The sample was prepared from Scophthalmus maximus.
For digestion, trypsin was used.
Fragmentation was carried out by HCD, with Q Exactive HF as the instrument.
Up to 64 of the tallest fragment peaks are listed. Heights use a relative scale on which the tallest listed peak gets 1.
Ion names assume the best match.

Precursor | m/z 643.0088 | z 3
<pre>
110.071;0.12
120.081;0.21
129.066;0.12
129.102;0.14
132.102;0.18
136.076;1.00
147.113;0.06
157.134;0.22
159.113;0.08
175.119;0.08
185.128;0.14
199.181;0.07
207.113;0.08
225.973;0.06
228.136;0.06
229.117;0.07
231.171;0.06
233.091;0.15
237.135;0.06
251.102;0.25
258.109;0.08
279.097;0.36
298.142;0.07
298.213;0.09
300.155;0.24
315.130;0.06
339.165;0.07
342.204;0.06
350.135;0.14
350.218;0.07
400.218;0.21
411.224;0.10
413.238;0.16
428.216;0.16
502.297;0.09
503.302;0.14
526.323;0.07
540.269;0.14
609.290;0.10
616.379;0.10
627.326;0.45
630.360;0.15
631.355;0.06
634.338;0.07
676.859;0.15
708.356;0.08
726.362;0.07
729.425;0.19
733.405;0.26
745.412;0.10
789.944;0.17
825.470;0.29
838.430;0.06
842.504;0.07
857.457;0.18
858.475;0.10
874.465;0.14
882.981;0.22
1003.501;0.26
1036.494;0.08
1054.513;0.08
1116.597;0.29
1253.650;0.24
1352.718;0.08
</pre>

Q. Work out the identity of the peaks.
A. Imm-H = 110.071; Imm-Y = 136.076; y1 = 175.119; int(NL) = 228.136; int(VH) = 237.135; int(AIL) = 298.213; int(LVH) = 350.218; y4 = 503.302; y5 = 616.379; y10++ = 627.326; y11++ = 676.859; y12++ = 733.405; y6 = 745.412; y13++ = 789.944; y14++ = 825.470; y7 = 874.465; y8 = 1003.501; y9 = 1116.597; y10 = 1253.650; y11 = 1352.718

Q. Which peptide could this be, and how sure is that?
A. {"YNAILVHLEEELTNLR": "90%"}
Probably co-isolated: AIDLLLDSDQIVQALGNK (3+), giving y1 = 147.113; b2 = 185.128; b3 = 300.155; b4 = 413.238; y5 = 502.297; b5 = 526.323; y6 = 630.360; y7 = 729.425